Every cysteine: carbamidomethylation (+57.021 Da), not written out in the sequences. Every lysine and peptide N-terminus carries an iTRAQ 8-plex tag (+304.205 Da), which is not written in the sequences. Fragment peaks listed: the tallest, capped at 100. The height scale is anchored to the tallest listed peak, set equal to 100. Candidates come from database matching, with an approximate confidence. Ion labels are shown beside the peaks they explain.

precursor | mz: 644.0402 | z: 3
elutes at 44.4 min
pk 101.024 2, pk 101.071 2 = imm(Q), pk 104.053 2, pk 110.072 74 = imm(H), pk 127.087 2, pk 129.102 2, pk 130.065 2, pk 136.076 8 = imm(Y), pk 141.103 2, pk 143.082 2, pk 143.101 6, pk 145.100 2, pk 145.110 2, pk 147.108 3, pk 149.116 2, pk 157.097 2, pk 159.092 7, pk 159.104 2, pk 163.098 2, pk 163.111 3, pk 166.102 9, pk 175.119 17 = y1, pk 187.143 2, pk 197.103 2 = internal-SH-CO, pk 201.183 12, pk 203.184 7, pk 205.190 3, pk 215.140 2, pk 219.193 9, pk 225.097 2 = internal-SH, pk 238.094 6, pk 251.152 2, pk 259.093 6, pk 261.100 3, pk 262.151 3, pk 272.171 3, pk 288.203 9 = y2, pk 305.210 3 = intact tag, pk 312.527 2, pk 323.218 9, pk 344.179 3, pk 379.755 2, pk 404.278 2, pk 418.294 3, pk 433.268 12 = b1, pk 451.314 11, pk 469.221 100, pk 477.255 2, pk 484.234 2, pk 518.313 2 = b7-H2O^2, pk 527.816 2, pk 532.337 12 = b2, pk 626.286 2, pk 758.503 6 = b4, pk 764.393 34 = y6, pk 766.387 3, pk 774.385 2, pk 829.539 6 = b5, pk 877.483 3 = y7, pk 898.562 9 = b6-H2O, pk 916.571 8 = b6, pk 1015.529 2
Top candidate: QVLIASHLPSYELR
Confidence in the match: confident
Elemental formula: C81[13C]7H144N23[15N]O24 | Calculated mass: 1929.0991 Da | Precursor mass error: -0.1 ppm | Share of listed intensity explained: 45% | Backbone bonds with an ion: 9 of 13 | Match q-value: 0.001 | Measured neutral mass: 1929.099 Da

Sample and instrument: For digestion, trypsin was used. Run on Q Exactive.